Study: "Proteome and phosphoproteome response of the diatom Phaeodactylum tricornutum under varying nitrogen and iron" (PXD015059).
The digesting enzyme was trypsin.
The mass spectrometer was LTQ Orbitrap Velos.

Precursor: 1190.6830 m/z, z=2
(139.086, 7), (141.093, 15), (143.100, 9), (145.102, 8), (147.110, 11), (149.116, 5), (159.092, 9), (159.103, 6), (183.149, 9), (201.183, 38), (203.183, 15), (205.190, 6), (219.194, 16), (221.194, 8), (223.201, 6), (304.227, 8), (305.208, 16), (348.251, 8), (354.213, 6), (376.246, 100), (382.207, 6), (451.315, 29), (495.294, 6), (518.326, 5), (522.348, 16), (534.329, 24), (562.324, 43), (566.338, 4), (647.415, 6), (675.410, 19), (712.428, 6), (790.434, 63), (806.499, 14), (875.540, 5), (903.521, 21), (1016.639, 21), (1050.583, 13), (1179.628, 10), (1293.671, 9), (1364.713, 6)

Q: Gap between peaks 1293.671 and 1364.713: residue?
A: The residue mass of alanine (A) is 71.037, which matches the gap of 71.042.

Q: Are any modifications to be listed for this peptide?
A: Yep: an iTRAQ 8-plex tag on the N-terminus and an iTRAQ 8-plex tag on K17.

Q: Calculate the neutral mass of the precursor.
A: 2379.351 Da; that is (m/z − 1.00728) times 2.

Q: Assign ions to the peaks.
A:
b1: 376.25
b4: 790.43
b2: 562.32
y1: 451.32
a2: 534.33
b5: 903.52
y8: 1016.64
b3: 675.41
cleaved tag: 305.21
y2: 522.35
y6: 806.50
b6: 1050.58
b7: 1179.63
b8: 1293.67
imm. W: 159.09
a1: 348.25
int PIGGG: 382.21
a3: 647.42
b9: 1364.71

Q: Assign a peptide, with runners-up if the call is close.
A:
#1 [+304.2054]-AWIDLFENAPIGGGLAK[+304.2054] [high]